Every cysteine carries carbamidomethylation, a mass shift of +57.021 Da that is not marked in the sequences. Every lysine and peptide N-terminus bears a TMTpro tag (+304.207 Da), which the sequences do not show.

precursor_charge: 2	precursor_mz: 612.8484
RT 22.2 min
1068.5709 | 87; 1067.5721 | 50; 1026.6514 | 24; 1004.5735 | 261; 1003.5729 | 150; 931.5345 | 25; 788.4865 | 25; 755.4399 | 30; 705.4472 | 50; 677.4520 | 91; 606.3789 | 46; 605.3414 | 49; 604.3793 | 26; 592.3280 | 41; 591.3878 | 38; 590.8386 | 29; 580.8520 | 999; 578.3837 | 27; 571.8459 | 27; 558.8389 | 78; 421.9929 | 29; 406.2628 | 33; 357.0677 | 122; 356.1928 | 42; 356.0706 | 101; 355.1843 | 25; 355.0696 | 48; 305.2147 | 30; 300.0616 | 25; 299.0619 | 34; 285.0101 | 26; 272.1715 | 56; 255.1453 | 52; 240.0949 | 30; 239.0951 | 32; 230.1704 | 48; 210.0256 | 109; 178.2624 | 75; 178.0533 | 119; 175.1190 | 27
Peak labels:
175.12: y1
272.17: y2
406.26: b1
606.38: b3
705.45: b4
255.15: y2-NH3
356.19: y3-NH3
755.44: y7-CH4SO
788.49: b5-CH4SO
578.38: a3
677.45: a4
580.85: prec-CH4SO^2+
305.21: cleaved tag
Interpretation: TTVVM(+15.99)TPR, highly likely
Mods: oxidation on M5
Formula: C46[13C]7H94N12[15N]2O16S
Source protein: Prothrombin (F2, P19221)
Location: 193-200
Observed mass: 1223.682 Da

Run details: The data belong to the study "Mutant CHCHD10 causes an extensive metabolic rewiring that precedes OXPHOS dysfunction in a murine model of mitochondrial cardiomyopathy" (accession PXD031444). The sample was sourced from Mus musculus. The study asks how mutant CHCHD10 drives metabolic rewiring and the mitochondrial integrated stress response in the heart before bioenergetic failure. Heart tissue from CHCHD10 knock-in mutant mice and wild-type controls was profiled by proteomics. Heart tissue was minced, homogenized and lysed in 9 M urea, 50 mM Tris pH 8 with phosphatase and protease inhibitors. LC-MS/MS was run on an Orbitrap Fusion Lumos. Sample details: material: heart. Proteolysis was carried out with trypsin. Spectra were recorded on Orbitrap Fusion Lumos using HCD fragmentation.